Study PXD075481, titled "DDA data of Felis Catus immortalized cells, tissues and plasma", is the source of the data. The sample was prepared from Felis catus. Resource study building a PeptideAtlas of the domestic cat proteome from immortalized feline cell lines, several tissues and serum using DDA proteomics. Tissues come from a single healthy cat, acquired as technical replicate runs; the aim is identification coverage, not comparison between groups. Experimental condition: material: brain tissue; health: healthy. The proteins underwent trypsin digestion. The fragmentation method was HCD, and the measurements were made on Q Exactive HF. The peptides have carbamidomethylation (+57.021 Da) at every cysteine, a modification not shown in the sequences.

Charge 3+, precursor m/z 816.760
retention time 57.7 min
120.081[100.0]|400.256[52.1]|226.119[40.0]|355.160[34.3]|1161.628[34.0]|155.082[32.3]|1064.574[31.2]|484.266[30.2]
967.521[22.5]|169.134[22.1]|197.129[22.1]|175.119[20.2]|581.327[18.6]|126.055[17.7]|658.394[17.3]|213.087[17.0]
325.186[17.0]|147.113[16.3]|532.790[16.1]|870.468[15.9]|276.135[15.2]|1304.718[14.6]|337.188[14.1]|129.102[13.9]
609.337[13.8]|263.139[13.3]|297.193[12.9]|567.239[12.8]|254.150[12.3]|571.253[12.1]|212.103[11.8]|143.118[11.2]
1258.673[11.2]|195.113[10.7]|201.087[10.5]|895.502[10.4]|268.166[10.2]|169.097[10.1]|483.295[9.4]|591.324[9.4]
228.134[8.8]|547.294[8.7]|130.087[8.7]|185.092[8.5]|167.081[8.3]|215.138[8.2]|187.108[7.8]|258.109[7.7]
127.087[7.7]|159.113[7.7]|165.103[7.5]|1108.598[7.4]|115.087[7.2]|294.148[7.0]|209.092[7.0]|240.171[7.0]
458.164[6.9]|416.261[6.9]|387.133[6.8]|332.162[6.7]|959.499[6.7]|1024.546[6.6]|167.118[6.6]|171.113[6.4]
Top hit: GPAVGGGLPGISVQGLEGNLQM[Oxidation]PGVK, probability 90%
Formula: C106H178N30O34S
Theoretical neutral mass: 2447.2842 Da
Explained intensity: 30%
Taxon: Felis catus
Neutral mass: 2447.258 Da
Order not shown by the fragments: G1-P2, G5-L8, P9-E17, G18-Q21, P23-V25
Peaks accounted for: 127.087 is a2, 129.102 is y1-H2O, 130.087 is y1-NH3, 147.113 is y1, 155.082 is b2, 226.119 is b3, 228.134 is int. AVG, 254.150 is int. PGV, 268.166 is int. PAV, 297.193 is a4, 325.186 is b4, 400.256 is y4, 483.295 is y5-CH4SO, 547.294 is y5, 591.324 is b8-H2O, 609.337 is b8, 895.502 is y9-CH4SO, 959.499 is y9, 1024.546 is y10-CH4SO